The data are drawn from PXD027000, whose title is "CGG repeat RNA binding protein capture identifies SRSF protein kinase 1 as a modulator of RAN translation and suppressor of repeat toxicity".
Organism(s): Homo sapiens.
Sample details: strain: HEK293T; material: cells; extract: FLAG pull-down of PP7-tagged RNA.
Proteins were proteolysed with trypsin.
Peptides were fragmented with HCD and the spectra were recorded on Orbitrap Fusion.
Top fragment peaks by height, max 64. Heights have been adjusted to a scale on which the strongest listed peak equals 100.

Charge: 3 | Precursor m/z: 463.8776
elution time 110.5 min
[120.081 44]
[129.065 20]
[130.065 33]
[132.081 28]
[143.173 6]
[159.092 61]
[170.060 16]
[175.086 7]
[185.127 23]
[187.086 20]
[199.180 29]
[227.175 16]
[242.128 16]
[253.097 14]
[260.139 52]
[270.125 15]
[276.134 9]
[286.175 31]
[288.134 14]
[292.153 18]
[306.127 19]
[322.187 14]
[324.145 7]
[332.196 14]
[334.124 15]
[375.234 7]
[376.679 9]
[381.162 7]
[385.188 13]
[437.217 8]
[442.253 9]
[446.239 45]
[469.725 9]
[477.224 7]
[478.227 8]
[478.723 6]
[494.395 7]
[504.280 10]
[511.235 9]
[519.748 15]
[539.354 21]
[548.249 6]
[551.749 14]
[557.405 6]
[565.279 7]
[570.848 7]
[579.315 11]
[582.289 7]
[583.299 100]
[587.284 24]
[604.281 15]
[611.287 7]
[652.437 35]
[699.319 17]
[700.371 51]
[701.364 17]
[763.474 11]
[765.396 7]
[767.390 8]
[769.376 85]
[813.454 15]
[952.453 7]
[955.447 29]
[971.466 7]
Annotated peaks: 185.127: y1 +R[+10.0083], 332.196: y2 +F, 446.239: y3 +N, 583.299: y4 +H, 292.153: y4²⁺, 769.376: y5 +W, 385.188: y5²⁺, 955.447: y6 +W, 478.227: y6²⁺, 551.749: y7²⁺ +M[+15.9949], 288.134: b2 +TW, 376.679: y5-NH3²⁺, 519.748: y7-CH4SO²⁺, 270.125: b2-H2O, 260.139: a2, 306.127: int. WM[+15.9949]-CO, 324.145: int. WH, 334.124: int. WM[+15.9949], 120.081: immonium F, 159.092: immonium W
Top candidate: TWM[+15.9949]WWHNFR[+10.0083] (near certain, 98%)
Formula: C61[13C]6H82N14[15N]4O13S; Intensity explained: 49%; Backbone bonds with an ion: 7 of 8; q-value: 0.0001; Protein match: Protein arginine N-methyltransferase 5 (PRMT5, O14744); Protein positions: 185-193; Neutral mass: 1388.611 Da; Order not shown by the fragments: T1-W2